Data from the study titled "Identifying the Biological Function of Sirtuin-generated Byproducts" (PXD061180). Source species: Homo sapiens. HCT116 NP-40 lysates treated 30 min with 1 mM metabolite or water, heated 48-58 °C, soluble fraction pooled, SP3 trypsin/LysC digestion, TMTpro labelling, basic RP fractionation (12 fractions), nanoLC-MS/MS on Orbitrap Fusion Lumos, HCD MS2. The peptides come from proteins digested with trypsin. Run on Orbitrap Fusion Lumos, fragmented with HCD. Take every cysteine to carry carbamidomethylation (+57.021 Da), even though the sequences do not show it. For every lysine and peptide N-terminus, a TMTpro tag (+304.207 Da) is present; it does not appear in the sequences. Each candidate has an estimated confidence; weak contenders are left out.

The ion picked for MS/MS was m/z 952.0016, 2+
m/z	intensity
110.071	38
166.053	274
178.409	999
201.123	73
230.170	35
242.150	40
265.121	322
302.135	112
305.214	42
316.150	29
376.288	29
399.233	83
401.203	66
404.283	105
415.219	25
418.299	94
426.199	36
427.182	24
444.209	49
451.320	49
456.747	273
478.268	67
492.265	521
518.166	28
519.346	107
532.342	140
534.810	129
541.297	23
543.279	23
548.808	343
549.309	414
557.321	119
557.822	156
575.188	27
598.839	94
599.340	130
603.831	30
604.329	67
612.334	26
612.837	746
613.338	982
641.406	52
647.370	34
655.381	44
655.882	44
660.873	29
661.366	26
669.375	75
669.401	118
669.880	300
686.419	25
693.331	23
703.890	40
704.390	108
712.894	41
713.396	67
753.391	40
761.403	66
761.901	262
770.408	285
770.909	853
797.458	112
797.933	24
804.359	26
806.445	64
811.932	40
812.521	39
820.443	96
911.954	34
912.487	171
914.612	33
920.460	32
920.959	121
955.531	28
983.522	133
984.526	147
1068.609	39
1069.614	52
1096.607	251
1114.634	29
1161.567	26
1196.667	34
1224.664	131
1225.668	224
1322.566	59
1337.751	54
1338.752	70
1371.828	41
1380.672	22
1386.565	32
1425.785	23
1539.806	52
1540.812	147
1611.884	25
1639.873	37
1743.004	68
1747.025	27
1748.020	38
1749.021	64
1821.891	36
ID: VQHQDALQISDVVM(+15.99) (99%)
PTMs: oxidation on M14 | Molecular formula: C75[13C]7H136N20[15N]2O27S | Precursor mass error: +2.4 ppm | Bonds covered: 13 of 13 | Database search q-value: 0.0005 | Residues whose order the peaks leave open: none
Explained peaks: [(613.338, "b_8(2+) 13C"), (612.837, "b_8(2+)"), (549.309, "b_7(2+) 13C"), (548.808, "b_7(2+)"), (265.121, "y_2"), (770.408, "b_11(2+)"), (166.053, "y_1"), (761.901, "b_11-NH3(2+)"), (1096.607, "b_7"), (912.487, "b_5"), (984.526, "b_6 13C"), (532.342, "b_2"), (983.522, "b_6"), (1224.664, "b_8"), (669.401, "b_3"), (302.135, "SDV internal"), (797.458, "b_4"), (404.283, "b_1"), (669.375, "b_9(2+)"), (201.123, "y_2-CH4SO"), (1338.752, "b_9 13C"), (713.396, "b_10(2+) 13C"), (761.403, "b_11-H2O(2+)"), (401.203, "SDVV internal"), (1337.751, "b_9"), (641.406, "a_3"), (1539.806, "b_11"), (1069.614, "a_7 13C"), (444.209, "QISD internal"), (305.214, "tag ion"), (712.894, "b_10(2+)"), (703.890, "b_10-H2O(2+)"), (1068.609, "a_7"), (110.071, "imm. H"), (1196.667, "a_8"), (603.831, "b_8-H2O(2+)"), (316.150, "ISD internal"), (376.288, "a_1"), (955.531, "a_6"), (415.219, "y_4-CH4SO")]